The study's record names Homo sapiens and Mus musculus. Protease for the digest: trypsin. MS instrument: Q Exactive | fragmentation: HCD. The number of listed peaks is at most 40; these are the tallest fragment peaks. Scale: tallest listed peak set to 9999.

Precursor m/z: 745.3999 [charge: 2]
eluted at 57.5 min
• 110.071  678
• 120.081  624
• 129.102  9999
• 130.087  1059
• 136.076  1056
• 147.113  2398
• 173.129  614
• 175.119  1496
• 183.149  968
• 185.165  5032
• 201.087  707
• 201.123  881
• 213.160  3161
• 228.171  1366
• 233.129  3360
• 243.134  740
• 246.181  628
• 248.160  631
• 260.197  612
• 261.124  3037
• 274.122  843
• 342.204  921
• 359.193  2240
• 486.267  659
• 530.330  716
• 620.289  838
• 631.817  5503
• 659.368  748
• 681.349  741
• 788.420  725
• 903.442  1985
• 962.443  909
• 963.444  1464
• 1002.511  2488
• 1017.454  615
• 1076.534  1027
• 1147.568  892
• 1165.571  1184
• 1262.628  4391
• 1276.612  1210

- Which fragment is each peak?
  147.11 [y_1], 246.18 [y_2], 530.33 [y_5], 659.37 [y_6], 788.42 [y_7], 903.44 [y_8], 1002.51 [y_9], 1165.57 [y_10], 1262.63 [y_11], 631.82 [y_11²⁺], 681.35 [y_12²⁺], 228.17 [b_2], 129.10 [y_1-H2O], 130.09 [y_1-NH3], 1147.57 [y_10-H2O], 136.08 [imm(Y)]

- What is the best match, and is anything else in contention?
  {"KVPYVDEEGNLVK": 0.99}